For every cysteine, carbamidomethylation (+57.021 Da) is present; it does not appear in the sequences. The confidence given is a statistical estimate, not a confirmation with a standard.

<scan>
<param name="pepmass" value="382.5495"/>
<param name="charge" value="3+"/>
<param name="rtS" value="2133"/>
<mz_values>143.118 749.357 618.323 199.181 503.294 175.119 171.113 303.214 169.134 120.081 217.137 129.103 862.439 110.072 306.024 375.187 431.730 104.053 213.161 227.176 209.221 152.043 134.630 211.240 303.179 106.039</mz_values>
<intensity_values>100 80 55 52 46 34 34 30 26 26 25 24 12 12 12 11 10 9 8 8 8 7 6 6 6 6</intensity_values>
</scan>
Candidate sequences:
#1 AVLLMDAEKR | 99%
PTMs: none
Theoretical neutral mass: 1144.6274 Da
Mass error: -0.7 ppm
Share of listed intensity explained: 75%
Protein match: E3 ubiquitin-protein ligase NEDD4-like (NEDD4L, Q96PU5)
Organism: Homo sapiens
Explained peaks: 104.05 (imm. M); 143.12 (a2); 171.11 (b2); 175.12 (y1); 199.18 (int. LL-CO); 213.16 (int. VL); 227.18 (int. LL); 303.21 (y2); 375.19 (y6^2); 431.73 (y7^2); 503.29 (y4); 618.32 (y5); 749.36 (y6); 862.44 (y7)

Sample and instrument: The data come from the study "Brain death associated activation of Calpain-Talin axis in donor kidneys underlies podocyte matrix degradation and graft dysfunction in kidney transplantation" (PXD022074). Species: Homo sapiens. Protein cleavage by trypsin. The instrument used was Q Exactive HF.